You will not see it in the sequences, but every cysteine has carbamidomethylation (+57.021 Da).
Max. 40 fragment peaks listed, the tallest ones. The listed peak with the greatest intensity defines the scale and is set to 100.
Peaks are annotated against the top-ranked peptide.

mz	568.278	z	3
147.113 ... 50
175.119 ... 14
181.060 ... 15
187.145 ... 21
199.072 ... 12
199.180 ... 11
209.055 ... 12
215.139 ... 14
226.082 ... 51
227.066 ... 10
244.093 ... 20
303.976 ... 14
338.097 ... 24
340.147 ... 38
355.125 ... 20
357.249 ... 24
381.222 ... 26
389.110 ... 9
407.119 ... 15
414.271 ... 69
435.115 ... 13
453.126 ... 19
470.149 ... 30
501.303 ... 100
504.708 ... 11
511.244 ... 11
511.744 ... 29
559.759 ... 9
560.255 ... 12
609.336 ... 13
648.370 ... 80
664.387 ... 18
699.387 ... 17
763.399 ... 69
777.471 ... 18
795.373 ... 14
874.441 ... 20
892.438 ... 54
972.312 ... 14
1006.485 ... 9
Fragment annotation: 147.113 is y1+, 381.222 is y3+, 187.145 is a2+, 215.139 is b2+, 795.373 is y13++, 609.336 is y5+
Assignment: LTLNCQNSYVEPHK
ID confidence: 0.90
Other possibilities: n/a
Mods: only the fixed ones; Molecular formula: C73H115N21O24S; Calculated monoisotopic mass: 1701.8145 Da; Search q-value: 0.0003; Protein match: Maspardin (SPG21, Q8MJJ1); Residues the ladder does not order: L3-Y9, V10-E11, P12-H13
Likely co-fragmented peptide: ENEDFSGPLK (2+), giving 244.093 is b2+, 357.249 is y3+, 414.271 is y4+, 501.303 is y5+, 648.370 is y6+, 763.399 is y7+, 892.438 is y8+, 1006.485 is y9+

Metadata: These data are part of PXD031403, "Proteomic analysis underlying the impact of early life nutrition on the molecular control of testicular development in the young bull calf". Material from Bos taurus was analysed. Sample conditions: material: testes parenchyma. Protease used: trypsin. The spectra come from Q Exactive, and fragmentation was by HCD.